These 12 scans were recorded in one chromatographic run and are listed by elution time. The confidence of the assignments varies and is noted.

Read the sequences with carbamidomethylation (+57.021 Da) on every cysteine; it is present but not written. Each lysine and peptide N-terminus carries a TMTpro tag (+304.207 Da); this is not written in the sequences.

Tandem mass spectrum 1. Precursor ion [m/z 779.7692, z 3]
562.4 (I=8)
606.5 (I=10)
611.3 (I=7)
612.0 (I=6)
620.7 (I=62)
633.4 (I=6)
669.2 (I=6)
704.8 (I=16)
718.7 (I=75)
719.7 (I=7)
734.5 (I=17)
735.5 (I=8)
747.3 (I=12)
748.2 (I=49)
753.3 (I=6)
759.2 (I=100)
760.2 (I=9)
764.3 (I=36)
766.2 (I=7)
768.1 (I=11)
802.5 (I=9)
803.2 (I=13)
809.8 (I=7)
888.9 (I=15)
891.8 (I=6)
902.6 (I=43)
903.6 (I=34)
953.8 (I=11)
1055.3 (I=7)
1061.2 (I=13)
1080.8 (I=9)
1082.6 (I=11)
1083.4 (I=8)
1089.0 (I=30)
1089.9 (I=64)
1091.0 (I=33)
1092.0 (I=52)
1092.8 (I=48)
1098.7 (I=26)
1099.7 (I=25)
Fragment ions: b(2) 562.4; b(6)(2+) 620.7; b(3) 633.4; b(7)(2+) 669.2; b(8)(2+) 718.7; y(8) 734.5; y(8) iso1 735.5; y(13)(2+) 766.2; b(10)(2+) 802.5; y(14)(2+) 809.8; y(16)(2+) 888.9; y(10) 902.6; y(12) 1098.7
What it could be:
1) QEASSKPVPAPGGGGFSR (fairly high)
PTMs: only the fixed ones | Calculated monoisotopic mass: 2336.2734 Da | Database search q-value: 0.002 | Protein match: Zinc finger protein 516 (ZNF516, Q92618) | Species: Homo sapiens | Residues whose order the peaks leave open: Q1-E2, P9-A10, P11-R18

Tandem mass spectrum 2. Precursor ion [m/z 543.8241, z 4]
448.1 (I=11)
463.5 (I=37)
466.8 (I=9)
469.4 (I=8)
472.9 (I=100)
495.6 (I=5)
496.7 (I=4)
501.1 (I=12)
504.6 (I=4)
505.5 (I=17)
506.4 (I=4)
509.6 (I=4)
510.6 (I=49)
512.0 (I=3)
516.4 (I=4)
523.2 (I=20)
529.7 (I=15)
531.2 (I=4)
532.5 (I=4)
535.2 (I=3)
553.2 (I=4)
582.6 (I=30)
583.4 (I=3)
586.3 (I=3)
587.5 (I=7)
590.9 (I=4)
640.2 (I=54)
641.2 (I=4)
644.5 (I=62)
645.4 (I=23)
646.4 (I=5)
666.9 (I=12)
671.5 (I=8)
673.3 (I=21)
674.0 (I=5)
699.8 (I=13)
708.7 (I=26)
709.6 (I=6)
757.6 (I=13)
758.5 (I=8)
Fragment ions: y(8)(2+) 448.1; b(3)(2+) 469.4; b(7)(3+) 472.9; y(9)(2+) 505.5; b(8)(3+) 510.6; y(4) 516.4; b(9)(3+) 529.7; b(5)(2+) 582.6; y(5) 587.5; b(6)(2+) 640.2; y(6) 644.5; y(6) iso1 645.4; b(7)(2+) 708.7; y(7) 757.6; y(7) iso1 758.5
What it could be:
1) IKSPEDHIGAVLER (high)
PTMs: only the fixed ones | Calculated monoisotopic mass: 2171.2559 Da | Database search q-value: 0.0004 | Protein match: Nucleolar GTP-binding protein 2 (GNL2, Q13823) | Species: Homo sapiens | Residues whose order the peaks leave open: I1-S3, P4-E5, V11-R14

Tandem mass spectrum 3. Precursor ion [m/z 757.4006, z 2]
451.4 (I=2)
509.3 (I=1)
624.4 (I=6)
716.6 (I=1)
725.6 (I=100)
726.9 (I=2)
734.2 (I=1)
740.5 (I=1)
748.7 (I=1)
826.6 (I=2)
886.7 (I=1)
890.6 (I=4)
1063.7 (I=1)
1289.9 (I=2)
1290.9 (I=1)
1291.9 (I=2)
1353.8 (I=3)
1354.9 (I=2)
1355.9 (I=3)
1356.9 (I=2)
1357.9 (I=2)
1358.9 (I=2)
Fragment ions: y(1) 451.4; b(3) 624.4; y(4) 890.6
What it could be:
1) GFDEYM(ox)K (fairly high)
PTMs: oxidation on M6 | Calculated monoisotopic mass: 1512.7780 Da | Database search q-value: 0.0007 | Protein match: Fatty acid-binding protein 5 (FABP5, Q01469) | Species: Homo sapiens | Residues whose order the peaks leave open: G1-D3, E4-M6

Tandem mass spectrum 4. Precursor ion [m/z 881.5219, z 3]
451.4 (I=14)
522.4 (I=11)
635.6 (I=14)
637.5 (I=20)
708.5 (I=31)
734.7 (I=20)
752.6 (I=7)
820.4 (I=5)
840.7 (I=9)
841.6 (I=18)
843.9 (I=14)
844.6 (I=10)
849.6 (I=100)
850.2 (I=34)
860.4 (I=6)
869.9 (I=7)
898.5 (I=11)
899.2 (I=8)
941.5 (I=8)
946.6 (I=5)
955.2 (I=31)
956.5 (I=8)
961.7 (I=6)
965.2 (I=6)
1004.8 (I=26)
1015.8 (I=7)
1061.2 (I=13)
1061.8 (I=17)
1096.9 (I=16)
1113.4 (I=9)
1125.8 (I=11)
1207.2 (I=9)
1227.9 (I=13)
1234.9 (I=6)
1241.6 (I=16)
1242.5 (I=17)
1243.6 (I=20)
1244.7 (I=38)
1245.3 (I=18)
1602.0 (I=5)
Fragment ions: y(1) 451.4; y(2) 522.4; y(3) 635.6; b(11)(3+) 637.5; b(7)(2+) 708.5; y(4) 734.7; b(9)(2+) 841.6; b(10)(2+) 898.5; b(11)(2+) 955.2; y(6) 961.7; b(12)(2+) 1004.8; b(13)(2+) 1061.2; b(14)(2+) 1096.9; y(14)(2+) 1113.4; y(8) 1227.9
What it could be:
1) LGETYKDHENIVIAK (high)
PTMs: only the fixed ones | Calculated monoisotopic mass: 2641.5261 Da | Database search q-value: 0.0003 | Protein match: Protein disulfide-isomerase (P4HB, P07237) | Species: Homo sapiens | Residues whose order the peaks leave open: G2-D7, H8-E9

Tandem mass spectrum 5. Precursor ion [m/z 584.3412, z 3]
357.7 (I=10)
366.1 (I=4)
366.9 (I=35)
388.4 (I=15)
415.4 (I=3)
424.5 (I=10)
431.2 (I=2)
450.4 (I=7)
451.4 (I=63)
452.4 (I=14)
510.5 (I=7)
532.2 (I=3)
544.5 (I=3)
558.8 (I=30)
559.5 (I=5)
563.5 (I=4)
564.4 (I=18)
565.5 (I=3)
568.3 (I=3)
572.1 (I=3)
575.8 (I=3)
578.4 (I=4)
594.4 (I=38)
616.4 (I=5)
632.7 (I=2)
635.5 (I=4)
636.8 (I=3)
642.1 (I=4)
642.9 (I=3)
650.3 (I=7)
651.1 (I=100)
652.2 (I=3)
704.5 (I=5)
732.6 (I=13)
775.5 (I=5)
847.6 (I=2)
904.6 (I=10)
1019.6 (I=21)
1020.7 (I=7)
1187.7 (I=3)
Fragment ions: y(4)(2+) 366.9; b(4)(2+) 388.4; y(5)-H2O(2+) 415.4; y(5)(2+) 424.5; y(1) 451.4; y(1) iso1 452.4; b(6)(2+) 510.5; b(7)(2+) 558.8; y(2) 564.4; y(2) iso1 565.5; b(8)(2+) 594.4; y(3) 635.5; b(9)(2+) 651.1; b(3) 704.5; y(4) 732.6; b(4) 775.5; y(5) 847.6; b(5) 904.6; b(6) 1019.6; b(6) iso1 1020.7; b(8) 1187.7
What it could be:
1) VNWAEDPALK (high)
PTMs: only the fixed ones | Calculated monoisotopic mass: 1749.9911 Da | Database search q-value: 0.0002 | Protein match: Centromere protein H (CENPH, Q9H3R5) | Species: Homo sapiens | Residues whose order the peaks leave open: V1-W3

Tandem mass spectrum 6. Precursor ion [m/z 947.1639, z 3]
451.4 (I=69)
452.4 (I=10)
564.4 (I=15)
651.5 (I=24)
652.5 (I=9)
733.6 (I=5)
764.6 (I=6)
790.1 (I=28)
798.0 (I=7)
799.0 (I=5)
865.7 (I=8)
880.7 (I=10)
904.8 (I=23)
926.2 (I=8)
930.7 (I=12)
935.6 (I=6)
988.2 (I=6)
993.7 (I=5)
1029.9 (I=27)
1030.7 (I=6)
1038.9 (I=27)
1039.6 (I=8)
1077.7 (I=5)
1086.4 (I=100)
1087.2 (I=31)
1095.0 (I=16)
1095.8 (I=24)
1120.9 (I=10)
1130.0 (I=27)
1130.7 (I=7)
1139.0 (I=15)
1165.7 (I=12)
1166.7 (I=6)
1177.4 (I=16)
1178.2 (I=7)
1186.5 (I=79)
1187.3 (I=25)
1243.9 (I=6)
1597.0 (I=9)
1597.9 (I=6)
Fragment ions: y(1) 451.4; y(1) iso1 452.4; y(2) 564.4; y(3) 651.5; y(3) iso1 652.5; b(11)-H2O(2+) 733.6; y(4) 764.6; b(12)-H2O(2+) 790.1; b(13)(2+) 880.7; b(16)-H2O(2+) 1029.9; b(16)(2+) 1038.9; b(7)-NH3 1077.7; b(17)-H2O(2+) 1086.4; b(18)-H2O(2+) 1130.0; b(18)(2+) 1139.0; b(8) 1165.7; b(8) iso1 1166.7; b(19)-H2O(2+) 1186.5; y(8) 1243.9; b(12) 1597.0; b(12) iso1 1597.9
What it could be:
1) TSEDQQTACGTIYSQTLSIK (fairly high)
PTMs: only the fixed ones | Calculated monoisotopic mass: 2838.4566 Da | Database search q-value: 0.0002 | Protein match: Mitotic checkpoint serine/threonine-protein kinase BUB1 beta (BUB1B, O60566) | Species: Homo sapiens | Residues whose order the peaks leave open: T1-A8, C9-I12, S14-T16

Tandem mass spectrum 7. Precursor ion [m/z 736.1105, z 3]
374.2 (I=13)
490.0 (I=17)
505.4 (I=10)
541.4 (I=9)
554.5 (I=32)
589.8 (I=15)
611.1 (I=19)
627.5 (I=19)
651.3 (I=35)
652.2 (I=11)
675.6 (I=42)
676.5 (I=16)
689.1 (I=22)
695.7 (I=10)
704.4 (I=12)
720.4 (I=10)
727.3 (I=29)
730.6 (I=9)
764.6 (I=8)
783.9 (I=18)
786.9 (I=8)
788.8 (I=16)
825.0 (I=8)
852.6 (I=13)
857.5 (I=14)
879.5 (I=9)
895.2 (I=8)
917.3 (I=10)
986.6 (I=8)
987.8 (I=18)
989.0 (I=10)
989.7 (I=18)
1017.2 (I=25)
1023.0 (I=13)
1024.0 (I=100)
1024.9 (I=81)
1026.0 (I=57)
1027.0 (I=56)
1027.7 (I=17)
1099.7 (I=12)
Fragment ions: y(3) 374.2; b(3)(2+) 490.0; b(4)(2+) 554.5; b(5)(2+) 611.1; b(6)(2+) 675.6; b(8)(2+) 788.8; b(9)(2+) 852.6; y(7) 857.5; b(10)(2+) 917.3; y(8) 986.6; y(9) 1099.7
What it could be:
1) KLQELELLQEAQR (high)
PTMs: only the fixed ones | Calculated monoisotopic mass: 2205.2978 Da | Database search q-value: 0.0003 | Protein match: Differentially expressed in FDCP 6 homolog (DEF6, Q9H4E7) | Species: Homo sapiens | Residues whose order the peaks leave open: K1-Q3, A11-R13

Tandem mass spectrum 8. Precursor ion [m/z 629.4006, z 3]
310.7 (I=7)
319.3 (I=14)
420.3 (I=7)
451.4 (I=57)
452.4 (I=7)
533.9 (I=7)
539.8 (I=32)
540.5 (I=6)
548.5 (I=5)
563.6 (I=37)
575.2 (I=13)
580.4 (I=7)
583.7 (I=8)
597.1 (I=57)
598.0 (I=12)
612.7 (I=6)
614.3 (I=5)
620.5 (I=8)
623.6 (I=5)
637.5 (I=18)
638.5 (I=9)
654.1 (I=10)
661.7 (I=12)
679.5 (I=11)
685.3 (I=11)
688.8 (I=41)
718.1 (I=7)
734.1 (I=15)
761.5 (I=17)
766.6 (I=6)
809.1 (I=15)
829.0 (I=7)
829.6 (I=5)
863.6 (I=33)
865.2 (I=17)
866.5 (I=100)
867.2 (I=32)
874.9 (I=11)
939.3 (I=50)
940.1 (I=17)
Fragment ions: b(1) 420.3; y(1) 451.4; y(1) iso1 452.4; y(4)(2+) 563.6; y(2) 580.4; b(5)(2+) 597.1; parent-H2O(3+) 623.6; b(6)(2+) 654.1; y(7)(2+) 734.1; b(4) 761.5
What it could be:
1) DLLDKLEK (high)
PTMs: only the fixed ones | Calculated monoisotopic mass: 1885.1706 Da | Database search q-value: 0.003 | Protein match: Protein strawberry notch homolog 1 (SBNO1, A3KN83) | Species: Homo sapiens | Residues whose order the peaks leave open: L2-D4

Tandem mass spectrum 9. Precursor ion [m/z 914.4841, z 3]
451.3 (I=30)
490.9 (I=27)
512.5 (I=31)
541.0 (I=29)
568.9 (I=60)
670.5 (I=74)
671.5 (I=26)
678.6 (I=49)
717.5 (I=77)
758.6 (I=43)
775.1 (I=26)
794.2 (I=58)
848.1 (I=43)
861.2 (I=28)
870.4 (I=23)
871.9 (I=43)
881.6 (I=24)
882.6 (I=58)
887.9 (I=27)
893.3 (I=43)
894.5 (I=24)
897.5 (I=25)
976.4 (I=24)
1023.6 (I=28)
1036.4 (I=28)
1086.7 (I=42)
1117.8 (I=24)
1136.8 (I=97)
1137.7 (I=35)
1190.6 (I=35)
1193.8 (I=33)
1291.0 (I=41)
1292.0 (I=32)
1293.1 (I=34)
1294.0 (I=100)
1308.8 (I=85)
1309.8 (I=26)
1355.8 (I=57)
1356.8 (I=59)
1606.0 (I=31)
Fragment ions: y(1) 451.3; b(7)(2+) 541.0; a(3) 678.6; y(12)(2+) 717.5; y(13)(2+) 775.1; b(14)(2+) 887.9; b(17)(2+) 1023.6; b(19)(2+) 1117.8; y(9) 1136.8; y(9) iso1 1137.7; b(8) 1193.8; b(9) 1308.8; b(9) iso1 1309.8; b(12) 1606.0
What it could be:
1) QICMDGALDPSLPAGSQTSGK (low)

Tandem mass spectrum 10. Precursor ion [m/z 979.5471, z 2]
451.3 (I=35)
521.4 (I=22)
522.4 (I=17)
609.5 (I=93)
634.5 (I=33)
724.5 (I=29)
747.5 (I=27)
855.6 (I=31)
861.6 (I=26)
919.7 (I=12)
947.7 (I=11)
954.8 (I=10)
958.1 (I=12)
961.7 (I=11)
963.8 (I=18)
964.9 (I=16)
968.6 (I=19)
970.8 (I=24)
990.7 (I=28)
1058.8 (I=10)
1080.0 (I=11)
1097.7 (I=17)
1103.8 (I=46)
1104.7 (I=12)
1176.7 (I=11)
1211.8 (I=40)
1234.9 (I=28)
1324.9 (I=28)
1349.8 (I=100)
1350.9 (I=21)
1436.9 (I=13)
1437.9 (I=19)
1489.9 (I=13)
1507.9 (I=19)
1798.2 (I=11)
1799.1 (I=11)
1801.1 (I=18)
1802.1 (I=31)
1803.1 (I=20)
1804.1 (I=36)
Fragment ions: y(1) 451.3; b(2) 521.4; y(2) 522.4; y(3) 609.5; b(3) 634.5; y(4) 724.5; b(4) 747.5; y(5) 855.6; b(5) 861.6; y(6) 968.6; parent-H2O(2+) 970.8; b(6) 990.7; y(7) 1097.7; b(7) 1103.8; b(7) iso1 1104.7; y(8) 1211.8; b(8) 1234.9; y(9) 1324.9; b(9) 1349.8; b(9) iso1 1350.9; b(10) 1436.9; y(10) 1437.9; b(11)-H2O 1489.9; b(11) 1507.9
What it could be:
1) SELLNELMDSAK (high)
PTMs: only the fixed ones | Calculated monoisotopic mass: 1957.0687 Da | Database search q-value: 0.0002 | Protein match: Small ribosomal subunit protein mS39 (PTCD3, Q96EY7) | Species: Homo sapiens | Residues whose order the peaks leave open: S1-E2

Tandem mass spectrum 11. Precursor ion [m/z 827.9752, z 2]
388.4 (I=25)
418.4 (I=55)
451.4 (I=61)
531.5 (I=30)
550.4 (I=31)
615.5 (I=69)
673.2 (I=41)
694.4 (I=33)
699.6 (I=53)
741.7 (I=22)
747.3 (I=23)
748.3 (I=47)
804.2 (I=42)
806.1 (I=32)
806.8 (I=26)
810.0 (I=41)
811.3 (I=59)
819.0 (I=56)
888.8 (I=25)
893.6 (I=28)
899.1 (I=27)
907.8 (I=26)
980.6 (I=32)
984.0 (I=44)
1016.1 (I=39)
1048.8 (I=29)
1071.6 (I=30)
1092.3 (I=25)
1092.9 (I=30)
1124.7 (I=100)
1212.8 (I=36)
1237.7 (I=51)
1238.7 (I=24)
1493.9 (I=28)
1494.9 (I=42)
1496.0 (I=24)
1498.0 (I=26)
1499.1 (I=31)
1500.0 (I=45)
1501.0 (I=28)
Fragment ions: b(1) 418.4; b(2) 531.5; y(5) 694.4; parent-H2O(2+) 819.0; y(9) 1124.7; y(10) 1237.7; y(10) iso1 1238.7
What it could be:
1) LISTLENLYER (fairly high)
PTMs: only the fixed ones | Calculated monoisotopic mass: 1653.9262 Da | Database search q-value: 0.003 | Protein match: RecQ-like DNA helicase BLM (BLM, P54132) | Species: Homo sapiens | Residues whose order the peaks leave open: S3-E6, N7-R11

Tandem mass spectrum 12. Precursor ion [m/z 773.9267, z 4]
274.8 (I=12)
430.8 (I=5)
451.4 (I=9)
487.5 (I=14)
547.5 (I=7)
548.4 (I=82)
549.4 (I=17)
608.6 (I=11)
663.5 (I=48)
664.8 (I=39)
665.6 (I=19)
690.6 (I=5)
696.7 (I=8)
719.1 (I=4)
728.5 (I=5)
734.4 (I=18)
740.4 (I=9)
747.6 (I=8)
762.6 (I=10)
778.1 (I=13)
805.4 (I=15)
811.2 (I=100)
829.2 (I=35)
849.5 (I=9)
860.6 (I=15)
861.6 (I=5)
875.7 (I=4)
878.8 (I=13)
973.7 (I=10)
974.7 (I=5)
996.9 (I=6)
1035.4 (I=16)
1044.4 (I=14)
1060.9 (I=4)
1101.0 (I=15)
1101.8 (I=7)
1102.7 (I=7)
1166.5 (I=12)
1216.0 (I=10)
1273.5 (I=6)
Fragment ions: y(1) 451.4; b(6)(2+) 487.5; y(2) 548.4; y(2) iso1 549.4; b(8)(2+) 608.6; y(3) 663.5; y(10)(2+) 719.1; b(4) 747.6; y(4) 762.6; b(12)(2+) 829.2; b(5) 860.6; b(5) iso1 861.6; y(5) 875.7; b(13)(2+) 878.8; b(6) 973.7; b(6) iso1 974.7; y(15)(2+) 996.9; b(16)(2+) 1044.4; y(16)(2+) 1060.9; b(17)-H2O(2+) 1101.0; b(18)(2+) 1166.5; b(19)(2+) 1216.0
What it could be:
1) ELEALIQNLDNVVEDSMLVDPK (high)
PTMs: only the fixed ones | Calculated monoisotopic mass: 3091.6608 Da | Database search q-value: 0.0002 | Protein match: Vigilin (HDLBP, Q00341) | Species: Homo sapiens | Residues whose order the peaks leave open: E1-A4, L9-V12, E14-S16

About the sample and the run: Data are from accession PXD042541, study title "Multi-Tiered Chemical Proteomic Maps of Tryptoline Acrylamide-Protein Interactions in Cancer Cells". In terms of species, the sample is from Homo sapiens. The digest was prepared with trypsin. The spectra were recorded with CID fragmentation. Expect fragment mass errors of up to 0.5 m/z.